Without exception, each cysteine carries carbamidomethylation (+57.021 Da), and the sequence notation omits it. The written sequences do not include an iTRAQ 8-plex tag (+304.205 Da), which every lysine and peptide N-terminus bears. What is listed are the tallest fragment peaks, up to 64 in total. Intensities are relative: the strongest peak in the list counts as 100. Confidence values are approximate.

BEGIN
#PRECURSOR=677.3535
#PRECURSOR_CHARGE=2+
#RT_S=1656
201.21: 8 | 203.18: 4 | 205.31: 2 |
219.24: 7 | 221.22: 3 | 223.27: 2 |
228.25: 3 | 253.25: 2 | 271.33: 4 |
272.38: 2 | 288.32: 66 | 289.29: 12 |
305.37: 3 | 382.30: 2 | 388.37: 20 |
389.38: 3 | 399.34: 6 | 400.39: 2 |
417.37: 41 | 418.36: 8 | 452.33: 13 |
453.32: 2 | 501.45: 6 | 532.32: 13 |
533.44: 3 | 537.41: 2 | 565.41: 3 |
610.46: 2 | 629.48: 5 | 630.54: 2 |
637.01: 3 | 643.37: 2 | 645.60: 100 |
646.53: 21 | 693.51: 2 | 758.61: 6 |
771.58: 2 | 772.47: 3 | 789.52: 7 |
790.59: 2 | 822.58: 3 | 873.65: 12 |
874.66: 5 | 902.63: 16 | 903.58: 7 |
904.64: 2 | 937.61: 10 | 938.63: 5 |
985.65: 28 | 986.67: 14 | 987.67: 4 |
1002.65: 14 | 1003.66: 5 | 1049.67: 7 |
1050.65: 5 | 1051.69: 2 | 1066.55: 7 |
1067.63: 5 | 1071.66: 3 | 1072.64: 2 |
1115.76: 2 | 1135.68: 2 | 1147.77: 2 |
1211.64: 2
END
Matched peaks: y(2)-NH3 at 271.33; y(2) at 288.32; y(3)-H2O at 399.34; y(3) at 417.37; y(3) isotope at 418.36; b(1) at 452.33; b(1) isotope at 453.32; y(4) at 532.32; y(4) isotope at 533.44; a(2) at 537.41; b(2) at 565.41; y(5)-H2O at 643.37; b(3) at 693.51; y(6)-NH3 at 772.47; y(6) at 789.52; y(6) isotope at 790.59; b(4) at 822.58; y(7) at 902.63; y(7) isotope at 903.58; b(5) at 937.61; b(5) isotope at 938.63; b(6)-NH3 at 1049.67; b(6)-NH3 isotope at 1050.65; b(6) at 1066.55; b(6) isotope at 1067.63
Peptide: M[Oxidation]LQEDELR
Estimated confidence: confident
Mods: oxidation on M1
Molecular formula: C49[13C]7H96N15[15N]O20S
Theoretical neutral mass: 1352.6913 Da
Share of listed intensity explained: 43%
Bond coverage: 6 of 7
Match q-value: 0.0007
Protein: ADP-ribosylation factor 5 (Arf5, P84083)
Residues: 110-117
Order not fixed by the main ion series: L7-R8

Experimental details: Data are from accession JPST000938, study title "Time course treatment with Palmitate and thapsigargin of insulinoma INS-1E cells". Material from Rattus rattus was analysed. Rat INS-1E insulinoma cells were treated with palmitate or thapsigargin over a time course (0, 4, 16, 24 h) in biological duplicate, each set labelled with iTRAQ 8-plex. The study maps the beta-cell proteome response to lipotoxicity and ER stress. Enzymatic digestion was performed using trypsin. Mass spectrometer LTQ Orbitrap Velos, fragmentation CID. Expect fragment mass errors of up to 0.5 m/z.